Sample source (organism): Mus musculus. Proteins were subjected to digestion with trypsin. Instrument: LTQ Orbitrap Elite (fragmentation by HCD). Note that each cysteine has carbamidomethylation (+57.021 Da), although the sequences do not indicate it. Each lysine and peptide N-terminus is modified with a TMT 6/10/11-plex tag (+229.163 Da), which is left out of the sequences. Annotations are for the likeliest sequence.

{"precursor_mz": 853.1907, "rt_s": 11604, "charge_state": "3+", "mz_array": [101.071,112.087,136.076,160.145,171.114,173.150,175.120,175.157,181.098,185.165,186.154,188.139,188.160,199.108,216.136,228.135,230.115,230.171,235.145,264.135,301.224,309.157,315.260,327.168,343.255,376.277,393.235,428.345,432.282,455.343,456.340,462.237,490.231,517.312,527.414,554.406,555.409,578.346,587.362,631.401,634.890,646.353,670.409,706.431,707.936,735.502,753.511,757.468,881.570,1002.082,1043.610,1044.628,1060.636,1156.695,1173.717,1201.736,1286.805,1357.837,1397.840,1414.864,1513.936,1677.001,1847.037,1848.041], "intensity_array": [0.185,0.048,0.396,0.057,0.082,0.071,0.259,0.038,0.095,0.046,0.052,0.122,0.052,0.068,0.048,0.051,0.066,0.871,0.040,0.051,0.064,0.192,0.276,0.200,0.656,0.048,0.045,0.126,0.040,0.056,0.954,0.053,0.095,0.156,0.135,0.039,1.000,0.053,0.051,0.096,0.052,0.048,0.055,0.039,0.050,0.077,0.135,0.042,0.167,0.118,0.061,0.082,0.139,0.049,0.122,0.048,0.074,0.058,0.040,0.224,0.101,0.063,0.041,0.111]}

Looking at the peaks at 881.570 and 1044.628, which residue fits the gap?
They sit 163.058 apart, and that matches tyrosine (Y) (residue mass 163.063).

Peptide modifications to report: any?
No modifications to list.

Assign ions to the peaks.
y1 175.120, y5 517.312, y6 646.353, y8 1060.636, y9 1173.717, y9^2 587.362, y10 1286.805, y11 1357.837, y12 1414.864, y12^2 707.936, y13 1513.936, y13^2 757.468, y14 1677.001, y17^2 1002.082, b1 343.255, b2 456.340, b3 555.409, b5 753.511, b6 881.570, b7 1044.628, y8-NH3 1043.610, y9-NH3 1156.695, y12-NH3 1397.840, b5-H2O 735.502, a1 315.260, a2 428.345, a3 527.414, internal-IG 171.114, internal-PT-H2O 181.098, internal-PT 199.108, internal-VGA 228.135, internal-TQ 230.115, internal-PTQ-H2O 309.157, internal-PTQ 327.168, internal-PTQY 490.231, Q immonium 101.071, R-NH3 immonium 112.087, Y immonium 136.076, intact tag 230.171

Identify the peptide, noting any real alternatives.
LLVPTQYVGAIIGKEGATIR, almost certain

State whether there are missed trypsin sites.
The enzyme failed to cut after K14, giving a count of 1.

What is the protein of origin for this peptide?
Insulin-like growth factor 2 mRNA-binding protein 1 (Igf2bp1, O88477), residues 200 to 219.

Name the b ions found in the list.
b1, b2, b3, b5, b6 and b7.

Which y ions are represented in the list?
y1, y5, y6, y8, y9, y10, y11, y12, y13, y14 and y17.